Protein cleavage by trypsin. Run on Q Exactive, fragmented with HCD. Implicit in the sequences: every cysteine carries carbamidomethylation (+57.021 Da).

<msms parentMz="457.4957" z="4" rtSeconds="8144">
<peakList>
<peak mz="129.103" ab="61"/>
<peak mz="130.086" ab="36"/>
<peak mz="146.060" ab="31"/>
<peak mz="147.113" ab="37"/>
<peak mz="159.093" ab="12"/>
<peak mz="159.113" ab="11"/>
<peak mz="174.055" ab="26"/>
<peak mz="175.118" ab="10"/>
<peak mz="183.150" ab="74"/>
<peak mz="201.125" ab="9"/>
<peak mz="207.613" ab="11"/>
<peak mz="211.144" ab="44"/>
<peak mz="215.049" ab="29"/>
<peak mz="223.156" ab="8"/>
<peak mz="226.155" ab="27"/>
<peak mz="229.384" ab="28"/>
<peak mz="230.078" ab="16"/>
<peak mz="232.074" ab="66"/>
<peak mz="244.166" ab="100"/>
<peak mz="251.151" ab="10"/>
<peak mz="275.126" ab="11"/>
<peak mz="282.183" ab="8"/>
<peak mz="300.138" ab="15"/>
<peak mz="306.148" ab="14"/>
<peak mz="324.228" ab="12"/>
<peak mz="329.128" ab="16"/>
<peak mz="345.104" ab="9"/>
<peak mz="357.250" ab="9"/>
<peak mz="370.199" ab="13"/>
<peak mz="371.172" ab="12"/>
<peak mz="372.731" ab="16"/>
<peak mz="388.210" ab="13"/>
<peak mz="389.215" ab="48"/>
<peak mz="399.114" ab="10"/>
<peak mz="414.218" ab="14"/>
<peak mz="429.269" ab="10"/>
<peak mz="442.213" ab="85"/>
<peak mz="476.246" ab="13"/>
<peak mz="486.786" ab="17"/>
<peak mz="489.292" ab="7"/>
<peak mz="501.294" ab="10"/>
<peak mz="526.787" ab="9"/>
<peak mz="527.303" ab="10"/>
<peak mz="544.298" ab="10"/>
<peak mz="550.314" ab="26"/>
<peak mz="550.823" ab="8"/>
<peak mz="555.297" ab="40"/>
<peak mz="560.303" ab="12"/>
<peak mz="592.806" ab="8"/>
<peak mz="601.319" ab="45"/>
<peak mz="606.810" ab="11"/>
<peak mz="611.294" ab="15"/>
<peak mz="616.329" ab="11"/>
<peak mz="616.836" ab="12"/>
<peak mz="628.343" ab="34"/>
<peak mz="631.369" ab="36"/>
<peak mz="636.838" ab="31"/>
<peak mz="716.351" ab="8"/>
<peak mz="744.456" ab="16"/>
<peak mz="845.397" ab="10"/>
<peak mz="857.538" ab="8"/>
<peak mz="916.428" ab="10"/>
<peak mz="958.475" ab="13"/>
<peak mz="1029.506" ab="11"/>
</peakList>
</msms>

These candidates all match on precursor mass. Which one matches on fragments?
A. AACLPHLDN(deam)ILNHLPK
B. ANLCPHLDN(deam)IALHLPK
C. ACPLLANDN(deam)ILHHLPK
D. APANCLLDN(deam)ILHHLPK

Pick C, ACPLLANDN(deam)ILHHLPK. Matches among the b and y ions: 3 for A, 3 for B, 16 for C and 10 for D.

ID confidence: confident, 98%
Fragment ions: 244.166: y(2) | 442.213: b(4) | 183.150: internal PL-CO | 232.074: b(2) | 129.103: y(1)-H2O | 601.319: y(10) 2+ | 211.144: internal PL | 555.297: b(5) | 147.113: y(1) | 631.369: y(5) | 130.086: y(1)-NH3 | 636.838: y(11) 2+ | 226.155: y(2)-H2O | 486.786: y(8) 2+ | 372.731: y(6) 2+ | 329.128: b(3) | 230.078: internal ND | 744.456: y(6) | 414.218: a(4) | 388.210: internal LHH | 324.228: internal PLL | 275.126: internal HH | 544.298: y(9) 2+ | 251.151: internal LH | 429.269: y(7) 2+ | 501.294: internal ILHH | 527.303: a(5) | 357.250: y(3) | 345.104: internal NDN(deam) | 592.806: y(10)-NH3 2+ | 857.538: y(7) | 223.156: internal LH-CO